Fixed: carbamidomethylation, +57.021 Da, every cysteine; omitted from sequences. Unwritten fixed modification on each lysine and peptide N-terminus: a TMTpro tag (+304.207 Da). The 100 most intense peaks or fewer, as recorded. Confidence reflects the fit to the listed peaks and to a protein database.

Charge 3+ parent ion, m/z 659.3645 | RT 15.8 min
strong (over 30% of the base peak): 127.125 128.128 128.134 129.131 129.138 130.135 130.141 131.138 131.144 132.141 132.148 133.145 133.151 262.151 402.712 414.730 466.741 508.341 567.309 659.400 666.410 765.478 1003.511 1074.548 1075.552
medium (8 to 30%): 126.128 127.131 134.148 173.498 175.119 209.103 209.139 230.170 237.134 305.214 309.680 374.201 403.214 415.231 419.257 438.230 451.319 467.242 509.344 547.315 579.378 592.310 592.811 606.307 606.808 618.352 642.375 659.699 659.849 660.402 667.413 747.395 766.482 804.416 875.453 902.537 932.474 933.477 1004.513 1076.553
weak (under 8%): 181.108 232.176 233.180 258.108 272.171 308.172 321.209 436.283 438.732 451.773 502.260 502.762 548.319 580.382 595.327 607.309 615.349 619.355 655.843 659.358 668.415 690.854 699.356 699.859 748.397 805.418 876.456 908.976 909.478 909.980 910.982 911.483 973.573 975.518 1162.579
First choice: NQAEGAGAAHVSAGK, probability 0.99
Mods: only the fixed ones; Precursor error: -0.8 ppm; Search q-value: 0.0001; Measured neutral mass: 1975.072 Da; Residues whose order the peaks leave open: none
Matched peaks:
126.128 → reporter
127.125 → reporter
127.131 → reporter
128.128 → reporter
128.134 → reporter
129.131 → reporter
129.138 → reporter
130.135 → reporter
130.141 → reporter
131.138 → reporter
131.144 → reporter
132.141 → reporter
132.148 → reporter
133.145 → reporter
133.151 → reporter
134.148 → reporter
181.108 → int. AH-CO
209.103 → int. AH
209.139 → int. HV-CO
237.134 → int. HV
258.108 → int. AEG
305.214 → cleaved tag
308.172 → int. AHV
419.257 → b1
451.319 → y1
451.773 → y6(2+)
508.341 → y2
509.344 → y2+i
547.315 → b2
548.319 → b2+i
579.378 → y3
580.382 → y3+i
606.307 → b10(2+)
606.808 → b10(2+)+i
607.309 → b10(2+)+2i
615.349 → y11(2+)
618.352 → b3
619.355 → b3+i
655.843 → b11(2+)
666.410 → y4
667.413 → y4+i
668.415 → y4+2i
699.356 → b12(2+)
699.859 → b12(2+)+i
747.395 → b4
748.397 → b4+i
765.478 → y5
766.482 → y5+i
804.416 → b5
805.418 → b5+i
875.453 → b6
876.456 → b6+i
902.537 → y6
932.474 → b7
933.477 → b7+i
973.573 → y7
975.518 → a8
1003.511 → b8
1004.513 → b8+i
1074.548 → b9
1075.552 → b9+i
1076.553 → b9+2i

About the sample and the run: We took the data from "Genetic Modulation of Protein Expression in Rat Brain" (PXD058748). organism=Rattus norvegicus. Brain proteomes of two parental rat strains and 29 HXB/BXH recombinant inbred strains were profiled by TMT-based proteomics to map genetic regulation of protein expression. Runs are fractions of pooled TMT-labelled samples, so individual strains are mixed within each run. The sample: material: whole brain. Protein cleavage by trypsin. Measured on Orbitrap Fusion (HCD).